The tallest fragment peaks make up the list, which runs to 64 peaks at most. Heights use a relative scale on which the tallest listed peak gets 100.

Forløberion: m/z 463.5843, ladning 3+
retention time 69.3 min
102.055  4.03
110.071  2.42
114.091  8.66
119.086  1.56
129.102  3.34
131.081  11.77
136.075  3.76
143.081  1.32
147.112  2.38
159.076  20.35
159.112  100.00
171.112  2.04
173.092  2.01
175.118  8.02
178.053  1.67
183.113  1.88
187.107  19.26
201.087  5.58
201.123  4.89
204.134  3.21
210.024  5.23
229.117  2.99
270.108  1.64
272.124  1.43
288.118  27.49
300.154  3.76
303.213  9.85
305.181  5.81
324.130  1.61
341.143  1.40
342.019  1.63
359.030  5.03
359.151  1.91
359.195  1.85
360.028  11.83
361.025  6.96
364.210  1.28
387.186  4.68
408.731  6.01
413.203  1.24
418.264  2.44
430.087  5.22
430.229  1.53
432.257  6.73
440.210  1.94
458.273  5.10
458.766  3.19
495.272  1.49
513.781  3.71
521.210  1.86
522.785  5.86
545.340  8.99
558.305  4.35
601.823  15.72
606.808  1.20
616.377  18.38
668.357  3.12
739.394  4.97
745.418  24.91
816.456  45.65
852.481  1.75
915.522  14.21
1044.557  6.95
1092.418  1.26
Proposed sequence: SVSAEVAEAIEKR
ID confidence: 0.99
Mods: none
Calculated mass: 1387.7307 Da
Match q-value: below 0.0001
Taxon: Bacillus atrophaeus
Explained peaks: a(2) at 159.112; y(7) at 816.456; int(SAE) at 288.118; y(6) at 745.418; int(SA) at 159.076; b(2) at 187.107; y(5) at 616.377; y(11)^2 at 601.823; y(8) at 915.522; int(SA-CO) at 131.081; y(2) at 303.213; y(4) at 545.340; y(1) at 175.118; y(9) at 1044.557; y(3) at 432.257; y(7)^2 at 408.731; y(9)^2 at 522.785; int(AE) at 201.087; int(EV-CO) at 201.123; int(VSAE) at 387.186; y(10)^2 at 558.305; immonium E at 102.055; int(AEV) at 300.154; y(9)-H2O^2 at 513.781; int(EV) at 229.117; int(VA) at 171.112; int(AE-CO) at 173.092; int(SAE-H2O) at 270.108; int(AEA) at 272.124; y(6)-H2O^2 at 364.210

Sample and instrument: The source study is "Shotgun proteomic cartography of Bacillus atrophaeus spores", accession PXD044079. The material is from Bacillus atrophaeus ATCC 9372. The sample: strain: ATCC 9372; material: spores; extract: SDS-PAGE single band, trypsin digest. The digesting enzyme was trypsin. Which instrument? Q Exactive HF.